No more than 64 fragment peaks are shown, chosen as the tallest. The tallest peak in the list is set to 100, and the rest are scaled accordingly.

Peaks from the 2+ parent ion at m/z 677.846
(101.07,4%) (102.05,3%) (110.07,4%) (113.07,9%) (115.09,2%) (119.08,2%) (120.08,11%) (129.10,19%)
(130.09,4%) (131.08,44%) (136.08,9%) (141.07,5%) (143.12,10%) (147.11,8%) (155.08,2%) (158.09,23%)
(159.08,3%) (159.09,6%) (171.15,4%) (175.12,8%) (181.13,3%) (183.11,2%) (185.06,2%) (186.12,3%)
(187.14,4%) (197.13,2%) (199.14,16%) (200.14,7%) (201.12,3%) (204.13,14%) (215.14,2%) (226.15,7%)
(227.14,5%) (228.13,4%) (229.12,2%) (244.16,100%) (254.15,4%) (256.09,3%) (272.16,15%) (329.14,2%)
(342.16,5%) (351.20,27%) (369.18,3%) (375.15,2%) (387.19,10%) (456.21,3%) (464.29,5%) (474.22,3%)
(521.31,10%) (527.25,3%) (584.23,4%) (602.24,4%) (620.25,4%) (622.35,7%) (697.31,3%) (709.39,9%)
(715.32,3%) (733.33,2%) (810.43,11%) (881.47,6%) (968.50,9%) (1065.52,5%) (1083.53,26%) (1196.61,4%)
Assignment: [Carbamidomethyl]-TLDSATSTGIFGK
P(correct): 75%
Observed mass: 1353.677 Da
What each peak is:
- 120.08: imm(F)
- 129.10: y1-18
- 130.09: y1-17
- 131.08: a1
- 147.11: y1
- 159.08: b1
- 186.12: y2-18
- 201.12: int. LD-28
- 204.13: y2
- 229.12: int. LD
- 244.16: a2
- 254.15: b2-18
- 272.16: b2
- 351.20: y3
- 369.18: b3-18
- 375.15: int. DSAT
- 387.19: b3
- 456.21: b4-18
- 464.29: y4
- 474.22: b4
- 521.31: y5
- 622.35: y6
- 709.39: y7
- 733.33: b7
- 810.43: y8
- 881.47: y9
- 968.50: y10
- 1065.52: y11-18
- 1083.53: y11
- 1196.61: y12

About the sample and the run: The sample derives from Phaeodactylum tricornutum. Conditions of this sample: material: cells. Proteins were cut into peptides with trypsin. What were the spectra measured on? Q Exactive Plus.